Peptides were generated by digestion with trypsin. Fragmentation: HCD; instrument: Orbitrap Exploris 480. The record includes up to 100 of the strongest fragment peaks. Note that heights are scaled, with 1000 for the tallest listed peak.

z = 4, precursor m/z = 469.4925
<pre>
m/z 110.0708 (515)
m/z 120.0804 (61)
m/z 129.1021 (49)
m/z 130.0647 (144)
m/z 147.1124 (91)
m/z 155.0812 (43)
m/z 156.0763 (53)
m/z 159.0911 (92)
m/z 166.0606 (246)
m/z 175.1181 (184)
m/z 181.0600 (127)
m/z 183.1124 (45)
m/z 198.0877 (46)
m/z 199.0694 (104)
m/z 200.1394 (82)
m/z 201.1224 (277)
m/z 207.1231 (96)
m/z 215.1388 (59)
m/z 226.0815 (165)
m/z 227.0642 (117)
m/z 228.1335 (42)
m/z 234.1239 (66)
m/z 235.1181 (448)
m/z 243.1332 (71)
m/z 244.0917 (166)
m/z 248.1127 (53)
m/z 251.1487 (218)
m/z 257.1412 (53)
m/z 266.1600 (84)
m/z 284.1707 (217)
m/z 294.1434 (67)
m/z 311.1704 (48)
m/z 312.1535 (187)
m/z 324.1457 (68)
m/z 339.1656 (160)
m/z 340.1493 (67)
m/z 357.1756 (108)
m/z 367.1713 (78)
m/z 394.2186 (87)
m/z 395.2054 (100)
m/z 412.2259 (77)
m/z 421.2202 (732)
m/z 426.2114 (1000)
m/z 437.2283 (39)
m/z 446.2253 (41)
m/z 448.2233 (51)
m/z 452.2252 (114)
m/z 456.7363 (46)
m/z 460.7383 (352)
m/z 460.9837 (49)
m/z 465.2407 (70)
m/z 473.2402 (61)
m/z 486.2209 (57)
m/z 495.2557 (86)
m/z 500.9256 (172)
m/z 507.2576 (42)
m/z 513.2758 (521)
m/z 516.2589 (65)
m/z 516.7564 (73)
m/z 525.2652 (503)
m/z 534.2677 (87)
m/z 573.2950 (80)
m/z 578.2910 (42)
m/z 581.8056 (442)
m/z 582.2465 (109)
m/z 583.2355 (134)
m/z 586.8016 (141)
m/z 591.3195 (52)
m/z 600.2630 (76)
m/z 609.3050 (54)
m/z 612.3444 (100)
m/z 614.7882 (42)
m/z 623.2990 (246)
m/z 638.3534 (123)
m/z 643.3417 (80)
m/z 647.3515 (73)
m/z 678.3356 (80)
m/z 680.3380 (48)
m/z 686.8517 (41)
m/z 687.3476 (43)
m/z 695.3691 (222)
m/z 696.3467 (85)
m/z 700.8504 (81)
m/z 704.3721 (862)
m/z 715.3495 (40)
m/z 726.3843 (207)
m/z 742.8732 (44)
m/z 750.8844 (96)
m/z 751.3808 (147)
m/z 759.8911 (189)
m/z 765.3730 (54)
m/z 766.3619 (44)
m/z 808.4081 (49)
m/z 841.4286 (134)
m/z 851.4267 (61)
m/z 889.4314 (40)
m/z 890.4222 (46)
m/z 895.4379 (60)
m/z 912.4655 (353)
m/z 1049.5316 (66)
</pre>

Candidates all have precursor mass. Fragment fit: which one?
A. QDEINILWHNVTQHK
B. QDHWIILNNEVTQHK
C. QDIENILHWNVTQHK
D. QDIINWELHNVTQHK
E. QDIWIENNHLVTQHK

The peptide is QDIENILHWNVTQHK (C). In terms of matched b and y ions, the counts are 15 for A, 7 for B, 19 for C, 10 for D and 9 for E.

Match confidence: 0.99
Fragment annotation:
| m/z | ion |
|---|---|
| 110.0708 | immonium H |
| 129.1021 | y1-H2O |
| 147.1124 | y1 |
| 159.0911 | immonium W |
| 183.1124 | internal VT-H2O |
| 200.1394 | internal NI-CO |
| 201.1224 | internal VT |
| 215.1388 | internal IE-CO |
| 226.0815 | b2-H2O |
| 227.0642 | b2-NH3 |
| 228.1335 | internal NI |
| 243.1332 | internal IE |
| 244.0917 | b2 |
| 251.1487 | internal LH |
| 257.1412 | y4++ |
| 266.1600 | y2-H2O |
| 284.1707 | y2 |
| 324.1457 | internal HW |
| 339.1656 | b3-H2O |
| 340.1493 | b3-NH3 |
| 357.1756 | b3 |
| 367.1713 | internal TQH |
| 394.2186 | y3-H2O |
| 395.2054 | y3-NH3 |
| 412.2259 | y3 |
| 437.2283 | internal LHW |
| 448.2233 | y7-NH3++ |
| 456.7363 | y7++ |
| 473.2402 | b8-H2O++ |
| 486.2209 | b4 |
| 513.2758 | y4 |
| 516.2589 | y8-H2O++ |
| 516.7564 | y8-NH3++ |
| 525.2652 | y8++ |
| 573.2950 | y9-NH3++ |
| 581.8056 | y9++ |
| 582.2465 | b5-H2O |
| 583.2355 | b5-NH3 |
| 600.2630 | b5 |
| 612.3444 | y5 |
| 623.2990 | b10-H2O++ |
| 638.3534 | y10++ |
| 686.8517 | y11-NH3++ |
| 687.3476 | y11-NH3++ isotope |
| 695.3691 | y11++ |
| 726.3843 | y6 |
| 750.8844 | y12-H2O++ |
| 751.3808 | y12-NH3++ |
| 759.8911 | y12++ |
| 895.4379 | y7-NH3 |
| 912.4655 | y7 |
| 1049.5316 | y8 |